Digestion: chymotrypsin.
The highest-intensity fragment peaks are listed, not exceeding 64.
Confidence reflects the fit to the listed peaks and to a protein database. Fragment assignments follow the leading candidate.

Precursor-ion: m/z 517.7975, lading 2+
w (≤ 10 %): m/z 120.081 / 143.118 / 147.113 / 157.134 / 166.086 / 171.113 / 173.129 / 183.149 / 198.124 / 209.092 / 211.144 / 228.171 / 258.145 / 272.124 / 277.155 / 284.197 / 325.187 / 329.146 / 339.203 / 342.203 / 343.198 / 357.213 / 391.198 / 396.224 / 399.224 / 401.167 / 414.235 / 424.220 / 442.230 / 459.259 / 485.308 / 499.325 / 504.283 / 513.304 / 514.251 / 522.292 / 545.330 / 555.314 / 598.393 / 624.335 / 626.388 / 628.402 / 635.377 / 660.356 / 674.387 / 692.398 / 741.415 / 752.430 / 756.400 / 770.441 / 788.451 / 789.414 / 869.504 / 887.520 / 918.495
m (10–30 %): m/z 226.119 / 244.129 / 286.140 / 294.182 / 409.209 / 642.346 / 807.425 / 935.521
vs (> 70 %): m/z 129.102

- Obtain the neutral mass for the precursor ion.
  (m/z − 1.00728) × 2 = 1033.580 Da.

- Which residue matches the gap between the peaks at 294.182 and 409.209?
  A residue mass of 115.027, that of aspartate (D), matches the observed gap of 115.027.

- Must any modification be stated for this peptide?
  None.

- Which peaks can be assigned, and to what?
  {"166.086": "y1", "294.182": "y2", "409.209": "y3", "522.292": "y4", "635.377": "y5", "692.398": "y6", "807.425": "y7", "935.521": "y8", "228.171": "b2", "343.198": "b3", "513.304": "b5", "626.388": "b6", "741.415": "b7", "869.504": "b8", "277.155": "y2-17", "391.198": "y3-18", "504.283": "y4-18", "674.387": "y6-18", "789.414": "y7-18", "918.495": "y8-17", "459.259": "y8-18^2", "211.144": "b2-17", "325.187": "b3-18", "485.308": "a5", "598.393": "a6", "284.197": "GLL internal", "286.140": "DGL internal", "342.203": "LLD internal", "357.213": "LDK internal", "399.224": "DGLL internal", "414.235": "KDGL internal", "120.081": "imm(F)"}

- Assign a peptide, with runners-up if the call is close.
  VKDGLLDKF
P(correct): 0.99
Other possibilities: n/a

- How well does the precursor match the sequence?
  The calculated value is m/z 517.7977, and the resulting error is -0.3 ppm.

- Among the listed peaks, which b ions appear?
  b2, b3, b5, b6, b7 and b8.

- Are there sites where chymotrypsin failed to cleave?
  Number missed: 2, directly after L5 and L6.